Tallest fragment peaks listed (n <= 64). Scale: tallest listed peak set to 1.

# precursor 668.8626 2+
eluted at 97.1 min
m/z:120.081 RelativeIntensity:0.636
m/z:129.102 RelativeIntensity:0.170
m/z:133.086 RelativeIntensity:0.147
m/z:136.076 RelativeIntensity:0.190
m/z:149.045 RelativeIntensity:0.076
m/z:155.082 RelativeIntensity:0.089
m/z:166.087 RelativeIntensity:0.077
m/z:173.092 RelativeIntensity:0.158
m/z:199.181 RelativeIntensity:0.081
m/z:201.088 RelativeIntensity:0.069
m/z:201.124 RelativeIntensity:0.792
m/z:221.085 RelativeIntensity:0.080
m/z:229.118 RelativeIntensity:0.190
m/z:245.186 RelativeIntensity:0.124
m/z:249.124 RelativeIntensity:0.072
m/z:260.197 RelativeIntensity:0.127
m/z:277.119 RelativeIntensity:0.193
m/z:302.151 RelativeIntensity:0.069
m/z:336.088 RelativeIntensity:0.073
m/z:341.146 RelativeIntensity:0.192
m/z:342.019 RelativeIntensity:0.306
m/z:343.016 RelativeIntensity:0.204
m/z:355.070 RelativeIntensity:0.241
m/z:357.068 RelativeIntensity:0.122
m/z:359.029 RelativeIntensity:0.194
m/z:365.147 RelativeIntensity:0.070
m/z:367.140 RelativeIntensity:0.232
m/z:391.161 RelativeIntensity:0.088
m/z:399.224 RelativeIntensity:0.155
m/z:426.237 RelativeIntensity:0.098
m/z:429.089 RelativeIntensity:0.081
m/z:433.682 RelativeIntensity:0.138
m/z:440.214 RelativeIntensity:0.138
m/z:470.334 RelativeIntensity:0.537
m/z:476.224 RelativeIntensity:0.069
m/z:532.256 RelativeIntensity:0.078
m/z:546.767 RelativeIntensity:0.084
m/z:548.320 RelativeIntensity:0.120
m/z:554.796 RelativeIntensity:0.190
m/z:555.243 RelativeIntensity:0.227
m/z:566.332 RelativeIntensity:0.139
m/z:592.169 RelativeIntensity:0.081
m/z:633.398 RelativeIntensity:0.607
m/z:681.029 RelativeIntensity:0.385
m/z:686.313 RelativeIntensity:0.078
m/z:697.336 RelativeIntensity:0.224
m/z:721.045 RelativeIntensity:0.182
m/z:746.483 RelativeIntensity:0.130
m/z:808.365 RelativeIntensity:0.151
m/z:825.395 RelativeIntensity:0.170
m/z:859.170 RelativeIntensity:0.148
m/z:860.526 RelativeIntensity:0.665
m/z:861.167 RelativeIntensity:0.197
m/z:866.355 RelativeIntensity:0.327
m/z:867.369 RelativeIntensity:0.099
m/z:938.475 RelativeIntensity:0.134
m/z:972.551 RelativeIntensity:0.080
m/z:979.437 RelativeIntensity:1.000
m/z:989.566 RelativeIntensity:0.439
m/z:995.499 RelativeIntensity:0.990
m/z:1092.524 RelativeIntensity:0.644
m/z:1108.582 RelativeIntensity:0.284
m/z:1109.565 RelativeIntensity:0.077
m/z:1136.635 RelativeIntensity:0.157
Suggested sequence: EAFENIYPILK, probability 99%
PTMs: none
Molecular formula: C64H97N13O18
Calculated mass: 1335.7075 Da
Explained intensity: 28%
Cleavages seen: 7 of 10
Neutral mass: 1335.711 Da
Order not fixed by the main ion series: E1-A2, P8-I9, L10-K11
Interpreted peaks: imm F = 120.081 | y_1-H2O = 129.102 | imm Y = 136.076 | a_2 = 173.092 | b_2 = 201.088 | y_2 = 260.197 | internal FEN = 391.161 | y_4 = 470.334 | y_5 = 633.398 | b_6-H2O = 686.313 | y_6 = 746.483 | y_7 = 860.526 | y_8 = 989.566 | y_9 = 1136.635

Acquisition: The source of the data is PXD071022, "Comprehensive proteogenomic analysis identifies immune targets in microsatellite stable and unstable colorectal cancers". Taxonomy: Homo sapiens. The sample: material: primary tumor tissue (colon); clinical group: colorectal adenocarcinoma; extract: HLA class I peptides (W6/32 immunoprecipitation). Note that the peptides were measured with no protease digestion. These spectra were measured on Orbitrap Ascend.